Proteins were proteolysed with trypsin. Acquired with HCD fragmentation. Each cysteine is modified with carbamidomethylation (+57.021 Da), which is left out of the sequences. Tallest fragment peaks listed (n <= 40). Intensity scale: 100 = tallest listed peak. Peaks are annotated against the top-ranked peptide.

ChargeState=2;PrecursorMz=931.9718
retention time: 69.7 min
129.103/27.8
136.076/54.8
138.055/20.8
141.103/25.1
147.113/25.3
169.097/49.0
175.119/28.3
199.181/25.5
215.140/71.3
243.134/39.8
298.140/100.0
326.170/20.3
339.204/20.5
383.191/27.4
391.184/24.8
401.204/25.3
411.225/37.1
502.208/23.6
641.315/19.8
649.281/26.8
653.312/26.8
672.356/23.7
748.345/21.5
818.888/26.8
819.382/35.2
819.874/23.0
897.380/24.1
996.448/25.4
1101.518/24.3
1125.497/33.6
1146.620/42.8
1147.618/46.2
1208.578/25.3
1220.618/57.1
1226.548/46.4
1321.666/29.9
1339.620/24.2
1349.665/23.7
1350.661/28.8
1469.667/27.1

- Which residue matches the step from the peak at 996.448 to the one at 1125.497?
  gap=129.049; residue=glutamate (E); residue mass=129.043

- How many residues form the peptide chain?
  It contains 16 residues.

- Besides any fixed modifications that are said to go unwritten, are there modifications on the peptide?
  No reportable modification.

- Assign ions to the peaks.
  147.113  y1+ +K
391.184  y3+ +DE
653.312  y5+ +YV
897.380  y7+ +ED
996.448  y8+ +V
1125.497  y9+ +E
1226.548  y10+ +T
1339.620  y11+ +L
818.888  y14++ +PAE
129.103  y1-H2O+
199.181  a2+
298.140  PAE internal
411.225  LPAE internal
641.315  PAELTE internal
136.076  immonium Y

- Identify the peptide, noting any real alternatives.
  LLPAELTEVEDYVDEK (prob. 99%)

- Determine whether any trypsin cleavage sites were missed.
  No.

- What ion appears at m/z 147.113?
  The ion at m/z 147.113 is y1+, corresponding to the last residue (K), charge 1+.

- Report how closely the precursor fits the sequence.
  A theoretical m/z of 931.9671 puts the error at +5.0 ppm.

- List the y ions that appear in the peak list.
  y1, y3, y5, y7, y8, y9, y10, y11 and y14.